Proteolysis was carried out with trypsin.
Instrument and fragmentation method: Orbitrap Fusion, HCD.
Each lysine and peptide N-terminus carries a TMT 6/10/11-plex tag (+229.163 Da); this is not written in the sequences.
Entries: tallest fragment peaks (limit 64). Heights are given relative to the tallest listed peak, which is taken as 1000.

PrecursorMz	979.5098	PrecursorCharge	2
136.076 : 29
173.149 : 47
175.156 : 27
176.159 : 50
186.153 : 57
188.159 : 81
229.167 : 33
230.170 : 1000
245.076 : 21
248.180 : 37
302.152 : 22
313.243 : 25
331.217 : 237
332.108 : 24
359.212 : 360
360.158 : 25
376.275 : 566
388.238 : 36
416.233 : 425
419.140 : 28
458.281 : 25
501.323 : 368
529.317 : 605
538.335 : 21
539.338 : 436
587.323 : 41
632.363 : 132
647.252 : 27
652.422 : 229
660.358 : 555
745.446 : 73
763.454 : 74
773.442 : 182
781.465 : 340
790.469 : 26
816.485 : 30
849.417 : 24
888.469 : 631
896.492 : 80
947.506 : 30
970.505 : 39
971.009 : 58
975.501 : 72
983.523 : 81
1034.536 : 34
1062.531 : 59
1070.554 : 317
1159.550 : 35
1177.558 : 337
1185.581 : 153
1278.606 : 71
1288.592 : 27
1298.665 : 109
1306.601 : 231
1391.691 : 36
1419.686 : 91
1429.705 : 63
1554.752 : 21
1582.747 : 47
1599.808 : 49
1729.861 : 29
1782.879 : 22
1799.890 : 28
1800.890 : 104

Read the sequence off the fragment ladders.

With m/z 979.5098 and charge 2+, the precursor has a neutral mass of 1957.005 Da.

y series read C-terminus first; origin at water plus a proton (19.018):
y1 376.275: +357.257 = K(+229.16)
y2 539.338: +163.063 = Y
y3 652.422: +113.084 = L/I
y4 781.465: +129.043 = E
y5 896.492: +115.027 = D
y6 983.523: +87.031 = S
y7 1070.554: +87.031 = S
y8 1185.581: +115.027 = D
y9 1298.665: +113.084 = L/I
y10 1429.705: +131.040 = M
y12 1599.808: +170.103 = a gap (could be A + V, or G + L/I, in either order)
What remains between the final y ion and the whole peptide (MH+)? 358.20 = E with the terminal +229.16

b ions read from the N-terminal end; the starting point is a proton (1.007):
b1 359.212: +358.205 = E with the terminal +229.16
b2 416.233: +57.021 = G
b3 529.317: +113.084 = L/I
b4 660.358: +131.041 = M
b5 773.442: +113.084 = L/I
b6 888.469: +115.027 = D
b7 975.501: +87.032 = S
b8 1062.531: +87.030 = S
b9 1177.558: +115.027 = D
b10 1306.601: +129.043 = E
b11 1419.686: +113.085 = L/I
b12 1582.747: +163.061 = Y
From the last b ion up to MH+ less water: 357.25 = K(+229.16)

Matched peptide: EGLMLDSSDELYK. Calculated mass: 1957.012 Da. Note that the steps do not separate L from I.

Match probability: 0.99
Peak identities:
230.17  tag ion
888.47  b6
529.32  b3
376.28  y1
660.36  b4
539.34  y2
416.23  b2
501.32  a3
359.21  b1
781.47  y4
1177.56  b9
1070.55  y7
331.22  a1
1306.60  b10
652.42  y3
773.44  b5
1185.58  y8
632.36  a4
1298.67  y9
1419.69  b11
983.52  y6
896.49  y5
763.45  y4-H2O
745.45  a5
975.50  b7
1278.61  a10
1429.71  y10
1062.53  b8
971.01  precursor-H2O++ isotope
1599.81  y12
1582.75  b12
970.51  precursor-H2O++
388.24  a2
1391.69  a11
1159.55  b9-H2O
1034.54  a8
947.51  a7
136.08  immonium Y
419.14  int SSDE
1288.59  b10-H2O
360.16  int MLD
332.11  int SDE
302.15  int GLM
245.08  int DE
1554.75  a12